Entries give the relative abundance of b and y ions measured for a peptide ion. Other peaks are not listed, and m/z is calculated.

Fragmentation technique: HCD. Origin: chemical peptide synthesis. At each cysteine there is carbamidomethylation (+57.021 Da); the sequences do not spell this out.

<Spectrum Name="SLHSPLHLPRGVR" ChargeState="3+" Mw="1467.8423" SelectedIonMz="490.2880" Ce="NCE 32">
<MZ>175.119 201.123 292.685 331.209 338.182 349.227 417.756 425.214 474.299 522.825 566.341 584.363 634.870 697.447</MZ>
<ab>0.120 0.040 0.010 0.010 0.160 0.020 0.050 0.050 0.030 0.820 1.000 0.040 0.350 0.010</ab>
<label>"y(1)" "b(2)" "y(5)^2" "y(3)" "b(3)" "y(6)^2" "y(7)^2" "b(4)" "y(8)^2" "y(9)^2" "y(10)^2" "y(5)" "y(11)^2" "y(6)"</label>
</Spectrum>

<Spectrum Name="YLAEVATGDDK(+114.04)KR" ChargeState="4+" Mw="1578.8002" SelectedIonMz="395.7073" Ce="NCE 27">
<MZ>175.119 273.180 277.155 303.214 311.830 330.693 348.192 388.206 416.717 435.225 467.241 477.234 502.760 545.352 552.294 576.303 616.815 660.379 775.406 832.427 933.475</MZ>
<ab>0.070 0.090 0.180 0.040 0.020 0.070 0.140 0.130 0.460 0.010 1.000 0.210 0.370 0.080 0.040 0.080 0.010 0.060 0.060 0.110 0.020</ab>
<label>"y(1)" "y(3)^2" "b(2)" "y(2)" "y(7)^3" "y(4)^2" "b(3)" "y(5)^2" "y(6)^2" "y(11)^3" "y(7)^2" "b(4)" "y(8)^2" "y(3)" "y(9)^2" "b(5)" "y(10)^2" "y(4)" "y(5)" "y(6)" "y(7)"</label>
</Spectrum>

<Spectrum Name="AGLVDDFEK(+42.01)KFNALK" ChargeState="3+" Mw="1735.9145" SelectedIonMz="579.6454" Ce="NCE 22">
<MZ>129.066 242.150 341.218 445.777 583.832 641.346 698.859 748.393 804.935 833.446</MZ>
<ab>0.030 0.150 0.060 0.010 0.040 0.080 0.840 1.000 0.190 0.260</ab>
<label>"b(2)" "b(3)" "b(4)" "y(7)^2" "y(9)^2" "y(10)^2" "y(11)^2" "y(12)^2" "y(13)^2" "y(14)^2"</label>
</Spectrum>

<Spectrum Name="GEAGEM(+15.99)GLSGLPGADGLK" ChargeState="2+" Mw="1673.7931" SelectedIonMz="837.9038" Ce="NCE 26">
<MZ>147.113 187.071 258.108 315.130 317.218 432.245 444.173 503.282 560.304 591.208 616.321 648.229 657.357 680.842 709.353 744.872 761.313 770.441 827.462 848.345 905.367 914.494 1018.451 1027.578 1084.600 1231.635 1243.562 1358.589 1360.678 1417.699 1528.695</MZ>
<ab>0.040 0.040 0.050 0.020 0.090 0.070 0.050 0.020 0.040 0.070 0.040 0.030 1.000 0.030 0.060 0.180 0.120 0.070 0.280 0.070 0.030 0.530 0.220 0.070 0.260 0.110 0.020 0.020 0.010 0.010 0.010</ab>
<label>"y(1)" "b(2)" "b(3)" "b(4)" "y(3)" "y(4)" "b(5)" "y(5)" "y(6)" "b(6)" "y(13)^2" "b(7)" "y(7)" "y(14)^2" "y(15)^2" "y(16)^2" "b(8)" "y(8)" "y(9)" "b(9)" "b(10)" "y(10)" "b(11)" "y(11)" "y(12)" "y(13)" "b(14)" "b(15)" "y(14)" "y(15)" "b(17)"</label>
</Spectrum>

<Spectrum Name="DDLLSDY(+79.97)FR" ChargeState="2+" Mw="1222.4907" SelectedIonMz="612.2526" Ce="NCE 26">
<MZ>175.119 231.061 322.187 344.145 440.684 457.229 497.226 544.261 565.217 680.244 767.276 880.360 993.444</MZ>
<ab>0.010 0.100 0.020 0.460 0.030 0.060 0.030 0.010 0.050 0.140 1.000 0.380 0.030</ab>
<label>"y(1)" "b(2)" "y(2)" "b(3)" "y(6)^2" "b(4)" "y(7)^2" "b(5)" "y(3)" "y(4)" "y(5)" "y(6)" "y(7)"</label>
</Spectrum>

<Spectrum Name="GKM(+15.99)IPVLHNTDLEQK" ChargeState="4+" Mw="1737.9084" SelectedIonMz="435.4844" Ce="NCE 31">
<MZ>147.113 167.083 186.124 259.153 272.152 275.171 333.159 404.214 431.898 446.243 492.741 503.779 517.298 543.296 549.283 554.303 598.817 611.816 632.325 647.344 733.373 847.416 984.474 1097.559</MZ>
<ab>0.803 0.076 1.000 0.151 0.303 0.364 0.424 0.303 0.136 0.561 0.576 0.167 0.500 0.212 0.500 0.076 0.258 0.258 0.167 0.561 0.197 0.424 0.212 0.106</ab>
<label>"y(1)" "b(3)^2" "b(2)" "y(4)^2" "b(5)^2" "y(2)" "b(3)" "y(3)" "y(11)^3" "b(4)" "y(8)^2" "b(9)^2" "y(4)" "b(5)" "y(9)^2" "b(10)^2" "y(10)^2" "b(11)^2" "y(5)" "y(11)^2" "y(6)" "y(7)" "y(8)" "y(9)"</label>
</Spectrum>

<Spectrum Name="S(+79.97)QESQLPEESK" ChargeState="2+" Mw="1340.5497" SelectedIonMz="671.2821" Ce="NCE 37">
<MZ>147.113 234.145 296.064 363.187 425.107 492.230 589.283 702.367 830.425 917.457 1046.500</MZ>
<ab>0.070 0.180 0.040 0.120 0.030 0.070 1.000 0.250 0.040 0.260 0.090</ab>
<label>"y(1)" "y(2)" "b(2)" "y(3)" "b(3)" "y(4)" "y(5)" "y(6)" "y(7)" "y(8)" "y(9)"</label>
</Spectrum>

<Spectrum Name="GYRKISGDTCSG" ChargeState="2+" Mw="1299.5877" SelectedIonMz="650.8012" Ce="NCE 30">
<MZ>163.071 323.102 377.193 424.150 439.230 489.754 505.288 569.769 613.285 618.372 683.230 705.404 877.453 978.500</MZ>
<ab>0.230 0.570 0.140 0.260 0.250 0.250 0.130 1.000 0.420 0.440 0.190 0.170 0.850 0.300</ab>
<label>"y(2)" "y(3)" "b(3)" "y(4)" "b(8)^2" "b(9)^2" "b(4)" "b(10)^2" "b(11)^2" "b(5)" "y(7)" "b(6)" "b(8)" "b(9)"</label>
</Spectrum>

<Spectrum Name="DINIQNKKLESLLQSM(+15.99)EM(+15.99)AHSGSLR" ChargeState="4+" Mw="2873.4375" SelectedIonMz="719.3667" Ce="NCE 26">
<MZ>175.119 229.118 343.161 519.289 598.835 619.269 683.298 698.893 739.840 807.074 839.898 882.783</MZ>
<ab>0.250 0.500 1.000 0.250 0.250 0.750 1.000 0.500 1.000 0.250 0.500 0.750</ab>
<label>"y(1)" "b(2)" "b(3)" "y(5)" "b(10)^2" "y(11)^2" "y(12)^2" "b(12)^2" "y(13)^2" "y(21)^3" "y(15)^2" "y(23)^3"</label>
</Spectrum>

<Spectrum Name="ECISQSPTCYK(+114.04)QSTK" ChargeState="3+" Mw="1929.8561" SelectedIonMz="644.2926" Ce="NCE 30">
<MZ>147.113 248.160 290.081 335.193 353.198 403.165 434.730 463.251 490.197 514.745 565.269 613.795 618.255 657.311 705.287 705.389 721.341 764.857 821.399 868.452 1028.483 1129.531 1226.583 1313.615</MZ>
<ab>0.100 0.080 0.360 0.150 0.010 0.050 0.040 0.150 0.010 0.100 0.080 1.000 0.020 0.800 0.030 0.230 0.080 0.530 0.210 0.260 0.250 0.130 0.430 0.180</ab>
<label>"y(1)" "y(2)" "b(2)" "y(3)" "y(5)^2" "b(3)" "y(6)^2" "y(4)" "b(4)" "y(7)^2" "y(8)^2" "y(9)^2" "b(5)" "y(10)^2" "b(6)" "y(5)" "y(11)^2" "y(12)^2" "y(13)^2" "y(6)" "y(7)" "y(8)" "y(9)" "y(10)"</label>
</Spectrum>